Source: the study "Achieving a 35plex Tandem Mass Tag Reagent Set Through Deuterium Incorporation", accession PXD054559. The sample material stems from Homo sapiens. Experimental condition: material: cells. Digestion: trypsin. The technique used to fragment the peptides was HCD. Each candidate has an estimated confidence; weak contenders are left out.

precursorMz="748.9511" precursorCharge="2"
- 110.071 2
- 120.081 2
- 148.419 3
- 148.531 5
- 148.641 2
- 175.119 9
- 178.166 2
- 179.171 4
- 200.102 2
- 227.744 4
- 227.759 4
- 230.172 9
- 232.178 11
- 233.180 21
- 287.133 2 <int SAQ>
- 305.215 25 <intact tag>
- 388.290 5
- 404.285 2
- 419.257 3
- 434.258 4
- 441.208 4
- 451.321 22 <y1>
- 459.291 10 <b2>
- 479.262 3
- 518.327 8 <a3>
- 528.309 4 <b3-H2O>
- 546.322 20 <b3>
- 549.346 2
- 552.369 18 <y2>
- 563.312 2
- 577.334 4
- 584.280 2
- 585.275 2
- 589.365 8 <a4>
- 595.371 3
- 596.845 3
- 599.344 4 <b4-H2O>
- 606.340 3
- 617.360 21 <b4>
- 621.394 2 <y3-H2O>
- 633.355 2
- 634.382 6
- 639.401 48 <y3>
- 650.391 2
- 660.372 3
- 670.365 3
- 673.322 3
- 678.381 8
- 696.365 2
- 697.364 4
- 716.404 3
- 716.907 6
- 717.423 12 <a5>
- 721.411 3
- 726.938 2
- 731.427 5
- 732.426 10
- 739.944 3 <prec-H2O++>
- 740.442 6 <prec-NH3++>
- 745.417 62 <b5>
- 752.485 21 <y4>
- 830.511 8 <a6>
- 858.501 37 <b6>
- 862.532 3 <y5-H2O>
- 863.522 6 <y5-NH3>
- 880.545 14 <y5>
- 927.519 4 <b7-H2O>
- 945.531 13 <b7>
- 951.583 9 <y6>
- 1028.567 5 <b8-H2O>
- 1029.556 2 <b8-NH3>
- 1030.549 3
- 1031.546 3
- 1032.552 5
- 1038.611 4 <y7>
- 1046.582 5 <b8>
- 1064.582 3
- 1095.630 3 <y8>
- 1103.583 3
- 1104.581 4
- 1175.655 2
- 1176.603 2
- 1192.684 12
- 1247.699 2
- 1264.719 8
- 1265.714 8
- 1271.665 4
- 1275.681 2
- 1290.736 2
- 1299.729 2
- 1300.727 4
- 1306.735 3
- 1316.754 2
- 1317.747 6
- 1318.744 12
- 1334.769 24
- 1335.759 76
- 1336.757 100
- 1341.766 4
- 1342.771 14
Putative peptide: (+304.21)-PGSAQISTK(+304.21) (0.99)
Formula: C53[13C]14H115N13[15N]4O20; Monoisotopic mass: 1495.8855 Da; Precursor error: +1.4 ppm; Explained intensity: 45%; Backbone bonds with an ion: 8 of 8; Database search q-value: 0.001; Organism: Homo sapiens; Neutral mass: 1495.888 Da